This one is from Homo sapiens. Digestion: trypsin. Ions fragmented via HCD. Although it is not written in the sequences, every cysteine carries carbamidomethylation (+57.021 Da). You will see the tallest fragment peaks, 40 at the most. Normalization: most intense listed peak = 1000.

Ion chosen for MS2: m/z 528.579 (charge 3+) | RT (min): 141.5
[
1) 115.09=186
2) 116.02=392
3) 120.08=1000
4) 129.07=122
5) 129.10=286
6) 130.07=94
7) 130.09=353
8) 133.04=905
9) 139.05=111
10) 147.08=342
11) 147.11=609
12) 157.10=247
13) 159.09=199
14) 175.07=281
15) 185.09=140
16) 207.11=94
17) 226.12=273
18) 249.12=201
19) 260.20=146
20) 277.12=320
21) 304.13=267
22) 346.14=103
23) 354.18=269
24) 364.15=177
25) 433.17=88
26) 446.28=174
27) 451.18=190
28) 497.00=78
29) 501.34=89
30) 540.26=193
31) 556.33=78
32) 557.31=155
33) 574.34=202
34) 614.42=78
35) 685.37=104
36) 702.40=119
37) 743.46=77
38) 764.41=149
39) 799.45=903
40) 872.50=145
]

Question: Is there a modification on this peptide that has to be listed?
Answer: Modifications to report: none.

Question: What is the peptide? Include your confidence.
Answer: SSFESSCPQQWIK
Posterior probability: 0.99
Other possibilities: none close

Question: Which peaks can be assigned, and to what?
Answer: 147.11 (y1+) | 260.20 (y2+) | 446.28 (y3+) | 574.34 (y4+) | 702.40 (y5+) | 799.45 (y6+) | 175.07 (b2+) | 451.18 (b4+) | 129.10 (y1-H2O+) | 130.09 (y1-NH3+) | 556.33 (y4-H2O+) | 557.31 (y4-NH3+) | 685.37 (y5-NH3+) | 304.13 (b3-H2O+) | 433.17 (b4-H2O+) | 147.08 (a2+) | 226.12 (internal PQ) | 249.12 (internal FE-CO) | 277.12 (internal FE) | 346.14 (internal SFE-H2O) | 354.18 (internal PQQ) | 364.15 (internal SFE) | 540.26 (internal PQQW) | 120.08 (imm. F) | 133.04 (imm. C(cam)) | 159.09 (imm. W)

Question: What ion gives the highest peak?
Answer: What appears at m/z 120.08 is imm. F, namely the immonium ion of phenylalanine.